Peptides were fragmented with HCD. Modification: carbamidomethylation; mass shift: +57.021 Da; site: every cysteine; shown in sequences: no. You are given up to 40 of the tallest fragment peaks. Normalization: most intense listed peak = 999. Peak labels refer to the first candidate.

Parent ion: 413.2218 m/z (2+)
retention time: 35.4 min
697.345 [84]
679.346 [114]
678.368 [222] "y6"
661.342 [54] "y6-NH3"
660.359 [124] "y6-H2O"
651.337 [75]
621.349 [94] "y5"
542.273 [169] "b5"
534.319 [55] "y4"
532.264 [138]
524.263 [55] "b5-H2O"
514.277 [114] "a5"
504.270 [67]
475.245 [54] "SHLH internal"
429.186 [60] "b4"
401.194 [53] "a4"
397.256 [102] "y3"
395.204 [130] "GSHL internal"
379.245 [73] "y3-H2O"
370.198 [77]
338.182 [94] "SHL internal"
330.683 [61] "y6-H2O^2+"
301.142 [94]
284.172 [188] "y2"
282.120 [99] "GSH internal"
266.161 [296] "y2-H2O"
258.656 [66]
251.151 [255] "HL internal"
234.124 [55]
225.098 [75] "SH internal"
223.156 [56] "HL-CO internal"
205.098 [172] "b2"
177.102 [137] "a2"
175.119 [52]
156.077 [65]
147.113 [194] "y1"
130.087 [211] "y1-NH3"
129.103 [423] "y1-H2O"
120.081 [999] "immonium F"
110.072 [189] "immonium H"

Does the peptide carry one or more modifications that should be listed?
No.

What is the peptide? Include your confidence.
FGSHLHK
Certainty: almost certain, 99%
Runners-up: none in contention

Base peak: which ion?
The peak at m/z 120.081 is assigned to immonium F, which represents the immonium ion of phenylalanine.

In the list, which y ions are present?
y1, y2, y3, y4, y5 and y6.

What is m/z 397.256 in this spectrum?
m/z 397.256 is labelled y3, which refers to the last 3 residues (LHK), charge 1+.

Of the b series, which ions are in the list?
b2, b4 and b5.